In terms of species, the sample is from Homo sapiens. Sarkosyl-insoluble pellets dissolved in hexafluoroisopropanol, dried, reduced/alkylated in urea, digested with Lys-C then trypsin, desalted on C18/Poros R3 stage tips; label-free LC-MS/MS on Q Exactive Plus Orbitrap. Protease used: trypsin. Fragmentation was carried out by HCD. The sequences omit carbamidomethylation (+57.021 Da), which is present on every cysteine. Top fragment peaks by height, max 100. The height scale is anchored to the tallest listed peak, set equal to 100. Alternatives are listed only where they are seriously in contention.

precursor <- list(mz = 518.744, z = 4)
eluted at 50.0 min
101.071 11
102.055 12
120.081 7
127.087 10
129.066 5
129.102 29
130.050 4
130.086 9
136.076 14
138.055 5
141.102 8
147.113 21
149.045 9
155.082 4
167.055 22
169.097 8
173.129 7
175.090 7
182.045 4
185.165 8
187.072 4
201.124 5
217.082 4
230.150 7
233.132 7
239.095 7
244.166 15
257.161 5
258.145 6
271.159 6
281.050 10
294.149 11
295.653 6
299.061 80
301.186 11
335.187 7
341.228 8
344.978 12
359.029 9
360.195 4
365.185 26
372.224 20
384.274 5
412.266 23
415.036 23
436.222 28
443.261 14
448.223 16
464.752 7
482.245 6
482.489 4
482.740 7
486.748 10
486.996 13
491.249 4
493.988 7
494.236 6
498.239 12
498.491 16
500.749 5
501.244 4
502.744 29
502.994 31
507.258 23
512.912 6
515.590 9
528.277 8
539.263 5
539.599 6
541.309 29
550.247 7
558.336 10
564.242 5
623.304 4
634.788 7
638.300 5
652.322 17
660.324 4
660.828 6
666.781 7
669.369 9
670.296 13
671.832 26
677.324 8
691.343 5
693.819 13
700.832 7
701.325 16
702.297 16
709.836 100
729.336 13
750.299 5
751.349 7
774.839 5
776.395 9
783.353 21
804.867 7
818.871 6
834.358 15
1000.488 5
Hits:
- ARLAEQAERYDDM[Oxidation]AAAM[Oxidation]K - 90%
- ARLAEQAERYDDM[Oxidation]ASAMK - 5%
Modified residues: oxidation on M13 and oxidation on M17 | Formula: C84H138N26O31S2 | Theoretical neutral mass: 2070.9463 Da | Matched intensity: 49% | Backbone bonds with an ion: 12 of 17 | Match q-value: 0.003 | From protein: 14-3-3 protein gamma (YWHAG, P61981) | Protein positions: 11-28 | Precursor neutral mass: 2070.947 Da | Order not fixed by the main ion series: A1-L3, E8-D11
Peaks accounted for, taking the likeliest candidate:
101.071  immonium Q
102.055  immonium E
129.102  y1-H2O
130.086  y1-NH3
136.076  immonium Y
147.113  y1
230.150  y2-CH4SO
271.159  b5++
294.149  y2
301.186  y3-CH4SO
335.187  b6++
341.228  b3
365.185  y3
372.224  y4-CH4SO
384.274  a4
412.266  b4
436.222  y4
443.261  y5-CH4SO
502.744  p-CH4SO++++
502.994  p-CH4SO++++ 13C
507.258  y5
541.309  b5
564.242  int(ERYD)
652.322  b11++
666.781  y11++
669.369  b6
670.296  y12-CH4SO++
700.832  b12-H2O++
701.325  b12-NH3++
702.297  y12++
709.836  b12++
774.839  b13-NH3++
783.353  b13++
818.871  b14++